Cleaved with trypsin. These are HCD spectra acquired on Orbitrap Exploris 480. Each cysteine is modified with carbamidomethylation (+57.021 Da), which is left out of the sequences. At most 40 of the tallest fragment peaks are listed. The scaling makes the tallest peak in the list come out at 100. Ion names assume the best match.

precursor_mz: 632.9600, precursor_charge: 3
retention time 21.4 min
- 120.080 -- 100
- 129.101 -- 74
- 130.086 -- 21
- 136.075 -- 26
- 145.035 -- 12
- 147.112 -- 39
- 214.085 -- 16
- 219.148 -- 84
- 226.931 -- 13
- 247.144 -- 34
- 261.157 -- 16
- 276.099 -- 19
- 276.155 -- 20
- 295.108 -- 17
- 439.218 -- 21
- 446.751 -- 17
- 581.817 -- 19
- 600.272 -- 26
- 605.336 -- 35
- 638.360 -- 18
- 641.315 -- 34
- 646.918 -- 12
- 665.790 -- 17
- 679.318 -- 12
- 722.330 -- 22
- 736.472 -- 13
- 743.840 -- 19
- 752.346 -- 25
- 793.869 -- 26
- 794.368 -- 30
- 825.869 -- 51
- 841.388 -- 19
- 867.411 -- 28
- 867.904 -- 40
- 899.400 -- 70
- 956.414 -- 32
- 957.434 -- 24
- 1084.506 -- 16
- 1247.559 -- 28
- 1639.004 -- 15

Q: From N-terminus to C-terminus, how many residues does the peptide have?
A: Residue count: 15.

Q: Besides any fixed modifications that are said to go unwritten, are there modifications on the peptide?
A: Yes. Modification list: oxidation on M3.

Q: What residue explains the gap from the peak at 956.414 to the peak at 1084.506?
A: Observed difference: 128.092. Matching residue: lysine (K). Residue mass: 128.095.

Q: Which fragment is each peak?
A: 147.11 = y1 +K, 276.16 = y2 +E, 439.22 = y3 +Y, 641.32 = y5 +TT, 841.39 = y7 +AE, 956.41 = y8 +D, 1084.51 = y9 +K, 1247.56 = y10 +Y, 752.35 = y12^2 +QQ, 825.87 = y13^2 +M[Oxidation], 899.40 = y14^2 +F, 247.14 = b2 +VF, 679.32 = b11^2, 129.10 = y1-H2O, 130.09 = y1-NH3, 743.84 = y12-NH3^2, 793.87 = y13-CH4SO^2, 219.15 = a2, 276.10 = int. M[Oxidation]Q, 295.11 = int. FM[Oxidation], 120.08 = imm(F), 136.08 = imm(Y), 794.37 = y13-CH4SO^2 iso1

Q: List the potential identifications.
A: VFM[Oxidation]QQYKDAETTYEK
Conf.: 0.99

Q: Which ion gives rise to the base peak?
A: m/z 120.080, ion imm(F), the immonium ion of phenylalanine.

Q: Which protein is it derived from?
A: Vitellogenin-1 (vit-1, P55155), residues 496 to 510; the same sequence is also encoded elsewhere (other genes: 1).